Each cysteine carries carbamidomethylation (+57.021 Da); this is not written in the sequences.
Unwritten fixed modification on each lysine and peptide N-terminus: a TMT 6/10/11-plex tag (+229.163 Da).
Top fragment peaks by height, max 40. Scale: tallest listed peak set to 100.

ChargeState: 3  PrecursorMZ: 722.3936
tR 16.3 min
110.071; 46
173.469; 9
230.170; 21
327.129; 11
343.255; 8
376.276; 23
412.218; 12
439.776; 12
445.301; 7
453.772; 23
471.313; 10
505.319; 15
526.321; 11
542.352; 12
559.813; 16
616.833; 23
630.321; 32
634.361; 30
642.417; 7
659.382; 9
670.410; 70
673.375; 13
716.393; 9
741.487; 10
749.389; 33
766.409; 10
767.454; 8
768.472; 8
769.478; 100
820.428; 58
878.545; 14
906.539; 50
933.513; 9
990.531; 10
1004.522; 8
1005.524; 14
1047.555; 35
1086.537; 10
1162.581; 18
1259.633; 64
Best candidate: IQAQVHPDGGIADEEK
Est. probability: 99%
Precursor error: +2.8 ppm
Bonds covered: 15 of 15
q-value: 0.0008
Protein's organism: Chlamydomonas reinhardtii
Measured neutral mass: 2164.159 Da
Peak identities: y1 = 376.276; y2 = 505.319; y3 = 634.361; y4 = 749.389; y5 = 820.428; y6 = 933.513; y7 = 990.531; y8 = 1047.555; y9 = 1162.581; y10 = 1259.633; y10^2 = 630.321; b1 = 343.255; b2 = 471.313; b3 = 542.352; b4 = 670.410; b5 = 769.478; b6 = 906.539; b6^2 = 453.772; b8^2 = 559.813; b10^2 = 616.833; b11^2 = 673.375; b13^2 = 766.409; a4 = 642.417; a5 = 741.487; a6 = 878.545; p-18^3 = 716.393; PDGG internal = 327.129; immonium H = 110.071; tag ion = 230.170

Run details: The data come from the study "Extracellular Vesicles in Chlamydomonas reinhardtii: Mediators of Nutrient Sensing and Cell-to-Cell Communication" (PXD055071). The sample was prepared from Chlamydomonas reinhardtii. Recorded for this sample: material: extracellular vesicles from culture medium. The proteins had been digested by trypsin. The fragmentation method was HCD, and the measurements were made on Orbitrap Fusion.